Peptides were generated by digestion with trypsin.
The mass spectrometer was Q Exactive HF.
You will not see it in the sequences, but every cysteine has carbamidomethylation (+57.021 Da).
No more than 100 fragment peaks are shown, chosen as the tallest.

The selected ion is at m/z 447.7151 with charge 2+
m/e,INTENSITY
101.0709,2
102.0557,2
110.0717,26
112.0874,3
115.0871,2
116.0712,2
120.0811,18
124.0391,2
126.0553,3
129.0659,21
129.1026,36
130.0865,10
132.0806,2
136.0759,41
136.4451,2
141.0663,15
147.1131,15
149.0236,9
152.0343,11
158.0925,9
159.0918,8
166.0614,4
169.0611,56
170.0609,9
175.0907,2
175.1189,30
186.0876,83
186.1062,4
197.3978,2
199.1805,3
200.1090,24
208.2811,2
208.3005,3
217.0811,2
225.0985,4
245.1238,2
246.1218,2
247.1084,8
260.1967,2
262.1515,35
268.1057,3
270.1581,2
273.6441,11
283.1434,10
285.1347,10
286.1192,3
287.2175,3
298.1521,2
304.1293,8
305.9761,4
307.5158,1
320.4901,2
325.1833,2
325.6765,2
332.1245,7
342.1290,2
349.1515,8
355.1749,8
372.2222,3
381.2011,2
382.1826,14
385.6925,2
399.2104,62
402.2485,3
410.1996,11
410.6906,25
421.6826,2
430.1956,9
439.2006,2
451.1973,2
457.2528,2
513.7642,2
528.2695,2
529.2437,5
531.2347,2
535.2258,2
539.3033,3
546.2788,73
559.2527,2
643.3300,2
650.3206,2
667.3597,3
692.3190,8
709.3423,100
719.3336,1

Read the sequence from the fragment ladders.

The uncharged mass of the precursor at m/z 447.7151 (2+) is 893.416 Da.

With water plus a proton (19.018) as the starting point, the y ladder from the C-terminus reads:
y1 175.1189: +156.1011 = R
y2 262.1515: +87.0326 = S
y3 399.2104: +137.0589 = H
y4 546.2788: +147.0684 = F
y5 709.3423: +163.0635 = Y
Delta mass, final y ion to intact peptide (MH+): 185.08 = possibly A + N, or G + Q

b ladder as read from the N-terminus, with a proton (1.007) as the base:
b2 186.0876: +185.0803 = possibly A + N, or G + Q
b3 349.1515: +163.0639 = Y

Partial sequence: [185.0803 Da]YFHSR.

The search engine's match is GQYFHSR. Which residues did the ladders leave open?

GQ accounts for the 185.0803 gap (calc. 185.080).
The peptide's calculated mass is 893.414 Da.

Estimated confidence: almost certain, 99%
Matched peaks:
m/z 709.3423: y5
m/z 186.0876: b2
m/z 546.2788: y4
m/z 399.2104: y3
m/z 169.0611: b2-NH3
m/z 136.0759: immonium Y
m/z 262.1515: y2
m/z 175.1189: y1
m/z 110.0717: immonium H
m/z 410.6906: y6-NH3++
m/z 120.0811: immonium F
m/z 382.1826: y3-NH3
m/z 273.6441: y4++
m/z 410.1996: y6-H2O++
m/z 285.1347: int FH
m/z 158.0925: a2
m/z 355.1749: y5++
m/z 692.3190: y5-NH3
m/z 349.1515: b3
m/z 332.1245: b3-NH3
m/z 225.0985: int HS
m/z 112.0874: immonium R-NH3
m/z 381.2011: y3-H2O
m/z 245.1238: y2-NH3
m/z 439.2006: precursor-NH3++
m/z 101.0709: immonium Q
m/z 528.2695: y4-H2O